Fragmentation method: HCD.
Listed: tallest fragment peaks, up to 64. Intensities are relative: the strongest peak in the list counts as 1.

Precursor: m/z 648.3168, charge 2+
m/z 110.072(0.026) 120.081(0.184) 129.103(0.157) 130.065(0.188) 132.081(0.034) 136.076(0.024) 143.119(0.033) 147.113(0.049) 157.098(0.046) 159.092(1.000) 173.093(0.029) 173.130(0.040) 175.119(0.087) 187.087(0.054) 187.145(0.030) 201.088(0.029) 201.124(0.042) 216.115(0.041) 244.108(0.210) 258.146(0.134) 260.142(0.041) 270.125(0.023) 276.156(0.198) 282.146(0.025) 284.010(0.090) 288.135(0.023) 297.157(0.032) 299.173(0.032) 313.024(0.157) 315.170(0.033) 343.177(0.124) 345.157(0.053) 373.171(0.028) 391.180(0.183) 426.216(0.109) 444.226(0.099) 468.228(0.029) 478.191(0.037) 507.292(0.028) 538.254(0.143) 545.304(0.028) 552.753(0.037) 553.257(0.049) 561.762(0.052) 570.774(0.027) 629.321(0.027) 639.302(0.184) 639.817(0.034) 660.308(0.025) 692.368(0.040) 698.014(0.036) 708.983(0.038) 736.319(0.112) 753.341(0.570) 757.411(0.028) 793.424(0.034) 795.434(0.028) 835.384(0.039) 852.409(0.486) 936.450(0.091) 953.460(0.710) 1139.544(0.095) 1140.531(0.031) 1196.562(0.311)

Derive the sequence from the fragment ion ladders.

The neutral mass is 1294.619 Da for the 2+ precursor at m/z 648.3168.

y ladder as read from the C-terminus, with water plus a proton (19.018) as the base:
y1 147.113: +128.095 = K
y2 276.156: +129.043 = E
y3 391.180: +115.024 = D
y4 538.254: +147.074 = F
y5 639.302: +101.048 = T
y6 753.341: +114.039 = N
y7 852.409: +99.068 = V
y8 953.460: +101.051 = T
y9 1139.544: +186.084 = W
y10 1196.562: +57.018 = G
Spacing between the final y ion and MH+: 99.06 = V

Reading the b ions from the N-terminus, with a proton (1.007) as the start:
b? 157.098: +156.091 = a gap that fits R, or G + V (order open)
b? 343.177: +186.079 = W
b? 444.226: +101.049 = T

Match: VGWTVNTFDEK, calculated mass 1294.619 Da.

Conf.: near certain
Identified fragments: 120.08 F immonium | 129.10 a2 | 147.11 y1 | 157.10 b2 | 159.09 W immonium | 173.13 TV-CO internal | 201.12 TV internal | 216.12 GW-CO internal | 244.11 GW internal | 258.15 y2-H2O | 260.14 WT-CO internal | 270.13 WT-H2O internal | 276.16 y2 | 288.14 WT internal | 297.16 TVN-H2O internal | 315.17 TVN internal | 343.18 b3 | 345.16 GWT internal | 373.17 y3-H2O | 391.18 y3 | 426.22 b4-H2O | 444.23 b4 | 468.23 y8-H2O 2+ | 478.19 NTFD internal | 538.25 y4 | 561.76 y9-NH3 2+ | 639.30 y5 | 736.32 y6-NH3 | 753.34 y6 | 835.38 y7-NH3 | 852.41 y7 | 953.46 y8 | 1139.54 y9 | 1196.56 y10